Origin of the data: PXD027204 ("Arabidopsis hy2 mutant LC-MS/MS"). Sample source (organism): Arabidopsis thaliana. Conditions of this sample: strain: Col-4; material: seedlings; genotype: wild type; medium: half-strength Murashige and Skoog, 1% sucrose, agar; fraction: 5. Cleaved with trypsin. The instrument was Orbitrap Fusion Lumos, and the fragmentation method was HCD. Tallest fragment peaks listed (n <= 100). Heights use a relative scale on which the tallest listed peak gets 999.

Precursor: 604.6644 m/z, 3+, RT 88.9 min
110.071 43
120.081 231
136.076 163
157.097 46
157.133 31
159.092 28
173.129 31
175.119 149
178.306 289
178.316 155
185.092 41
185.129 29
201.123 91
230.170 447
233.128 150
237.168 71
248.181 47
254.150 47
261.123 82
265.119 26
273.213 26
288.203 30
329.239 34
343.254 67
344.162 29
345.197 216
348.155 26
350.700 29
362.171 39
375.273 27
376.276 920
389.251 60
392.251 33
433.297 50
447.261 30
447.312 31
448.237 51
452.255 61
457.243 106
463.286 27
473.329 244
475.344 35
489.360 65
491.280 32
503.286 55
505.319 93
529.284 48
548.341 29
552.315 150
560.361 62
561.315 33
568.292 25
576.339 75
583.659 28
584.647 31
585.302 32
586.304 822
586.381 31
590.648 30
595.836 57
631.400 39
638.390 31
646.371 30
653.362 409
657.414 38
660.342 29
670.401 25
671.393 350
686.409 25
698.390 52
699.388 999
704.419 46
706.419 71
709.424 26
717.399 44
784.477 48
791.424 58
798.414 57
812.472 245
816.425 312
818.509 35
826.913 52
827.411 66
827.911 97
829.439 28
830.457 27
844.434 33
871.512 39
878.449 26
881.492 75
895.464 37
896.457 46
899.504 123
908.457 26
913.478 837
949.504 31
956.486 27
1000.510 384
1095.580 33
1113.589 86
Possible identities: {"[TMT6plex]-DPSGILSPYTYTLR": 0.99}
Share of listed intensity explained: 62%
Backbone bonds with an ion: 12 of 13
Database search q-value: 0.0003
Organism: Arabidopsis thaliana
Fragment assignments:
mz,ion
136.08,imm. Y
157.10,int PS-CO
173.13,int LS-CO
175.12,y1
185.09,int PS
201.12,int LS
230.17,intact tag
233.13,int PY-CO
261.12,int PY
265.12,int YT
288.20,y2
344.16,int PYT-H2O
345.20,b1
348.16,int SPY
362.17,int PYT
389.25,y3
448.24,y7-H2O²⁺
457.24,y7²⁺
529.28,b3
552.32,y4
568.29,b4-H2O
586.30,b4
653.36,y5
671.39,a5
699.39,b5
784.48,a6
798.41,y6-H2O
812.47,b6
816.43,y6
871.51,a7
881.49,b7-H2O
895.46,y7-H2O
896.46,y7-NH3
899.50,b7
913.48,y7
1000.51,y8
1095.58,y9-H2O
1113.59,y9